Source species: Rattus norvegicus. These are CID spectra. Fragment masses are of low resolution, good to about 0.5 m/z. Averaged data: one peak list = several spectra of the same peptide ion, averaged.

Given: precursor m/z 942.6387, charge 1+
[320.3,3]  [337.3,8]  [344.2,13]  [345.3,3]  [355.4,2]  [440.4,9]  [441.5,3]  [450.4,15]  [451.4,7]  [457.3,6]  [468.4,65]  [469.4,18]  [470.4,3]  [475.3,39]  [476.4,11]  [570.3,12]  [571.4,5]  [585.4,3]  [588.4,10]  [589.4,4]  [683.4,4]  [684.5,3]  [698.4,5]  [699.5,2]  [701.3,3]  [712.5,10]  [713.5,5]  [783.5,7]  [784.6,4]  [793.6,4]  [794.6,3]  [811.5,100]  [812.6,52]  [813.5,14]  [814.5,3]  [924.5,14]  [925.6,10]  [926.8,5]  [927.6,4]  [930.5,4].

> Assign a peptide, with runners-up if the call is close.
1. KILIPFVL	0.99

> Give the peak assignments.
811.5 = b7, 468.4 = b4, 812.6 = b7 isotope, 475.3 = y4, 469.4 = b4 isotope, 450.4 = b4-H2O, 476.4 = y4 isotope, 712.5 = b6, 588.4 = y5, 440.4 = a4, 713.5 = b6 isotope, 589.4 = y5 isotope, 793.6 = b7-H2O

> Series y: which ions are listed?
y4 and y5.